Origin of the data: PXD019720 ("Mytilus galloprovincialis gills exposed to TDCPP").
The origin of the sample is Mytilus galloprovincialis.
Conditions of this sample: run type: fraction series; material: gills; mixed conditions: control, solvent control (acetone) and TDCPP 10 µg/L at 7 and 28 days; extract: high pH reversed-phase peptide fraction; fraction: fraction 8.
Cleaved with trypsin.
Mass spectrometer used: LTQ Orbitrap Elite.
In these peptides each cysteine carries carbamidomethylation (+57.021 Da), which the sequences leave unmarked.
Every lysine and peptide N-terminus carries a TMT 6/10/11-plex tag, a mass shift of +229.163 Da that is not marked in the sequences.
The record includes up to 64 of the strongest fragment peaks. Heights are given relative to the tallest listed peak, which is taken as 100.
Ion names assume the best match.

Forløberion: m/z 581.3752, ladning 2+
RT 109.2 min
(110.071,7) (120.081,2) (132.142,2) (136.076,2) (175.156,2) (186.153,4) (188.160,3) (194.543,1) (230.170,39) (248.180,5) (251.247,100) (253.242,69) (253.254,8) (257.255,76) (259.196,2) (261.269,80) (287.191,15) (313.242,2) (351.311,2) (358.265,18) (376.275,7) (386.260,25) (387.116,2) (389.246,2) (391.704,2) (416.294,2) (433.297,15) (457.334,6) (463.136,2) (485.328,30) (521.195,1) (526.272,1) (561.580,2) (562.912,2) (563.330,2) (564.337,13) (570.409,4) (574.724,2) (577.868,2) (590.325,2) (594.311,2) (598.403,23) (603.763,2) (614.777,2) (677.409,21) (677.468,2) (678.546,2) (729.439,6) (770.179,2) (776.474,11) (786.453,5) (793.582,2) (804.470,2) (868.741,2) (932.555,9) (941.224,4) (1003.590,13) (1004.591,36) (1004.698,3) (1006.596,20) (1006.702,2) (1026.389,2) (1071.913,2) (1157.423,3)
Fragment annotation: {"376.275": "y1 +K", "433.297": "y2 +G", "564.337": "y3 +M", "287.191": "b1 +G", "386.260": "b2 +V", "485.328": "b3 +V", "259.196": "a1", "358.265": "a2", "457.334": "a3", "230.170": "cleaved tag"}
Proposed peptides:
- GVVLMGK: 0.99
PTMs: only the fixed ones; Precursor error: +0.1 ppm; Matched intensity: 23%; Bond coverage: 6 of 6; Precursor neutral mass: 1160.736 Da; Order not fixed by the main ion series: none